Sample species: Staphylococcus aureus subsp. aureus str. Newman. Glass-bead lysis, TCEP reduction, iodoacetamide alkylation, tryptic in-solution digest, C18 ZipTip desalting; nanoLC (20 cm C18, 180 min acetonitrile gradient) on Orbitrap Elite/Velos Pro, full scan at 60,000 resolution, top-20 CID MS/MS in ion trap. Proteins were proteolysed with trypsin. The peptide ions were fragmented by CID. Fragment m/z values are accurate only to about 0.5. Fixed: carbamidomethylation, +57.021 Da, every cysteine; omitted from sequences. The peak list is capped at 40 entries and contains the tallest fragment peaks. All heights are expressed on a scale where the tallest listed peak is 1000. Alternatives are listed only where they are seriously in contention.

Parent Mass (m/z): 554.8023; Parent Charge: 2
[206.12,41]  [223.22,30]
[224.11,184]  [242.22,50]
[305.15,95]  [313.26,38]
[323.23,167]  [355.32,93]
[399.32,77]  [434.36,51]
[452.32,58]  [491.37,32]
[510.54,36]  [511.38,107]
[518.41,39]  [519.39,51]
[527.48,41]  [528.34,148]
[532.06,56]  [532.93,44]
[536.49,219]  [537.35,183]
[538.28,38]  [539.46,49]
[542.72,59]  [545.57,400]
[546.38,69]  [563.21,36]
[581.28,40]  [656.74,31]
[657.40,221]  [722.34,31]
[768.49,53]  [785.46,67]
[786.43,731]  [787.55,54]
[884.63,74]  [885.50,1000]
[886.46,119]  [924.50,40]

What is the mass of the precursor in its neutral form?
It is 1107.590 Da, since (m/z − 1.00728) × 2 gives that value.

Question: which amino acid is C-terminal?
Arginine [R].

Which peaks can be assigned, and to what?
206.12 (b2-H2O), 224.11 (b2), 305.15 (b3-H2O), 323.23 (b3), 399.32 (y3), 452.32 (b4), 511.38 (y8++ or y4-NH3), 528.34 (y4), 545.57 (p-H2O++), 581.28 (b5), 657.40 (y5), 768.49 (y6-H2O), 786.43 (y6), 787.55 (y6 M+1), 885.50 (y7), 886.46 (y7 M+1), 924.50 (b8)

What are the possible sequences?
SK[Label:13C(6)15N(2)]VEEETLR[Label:13C(6)15N(4)]
Confidence: 0.99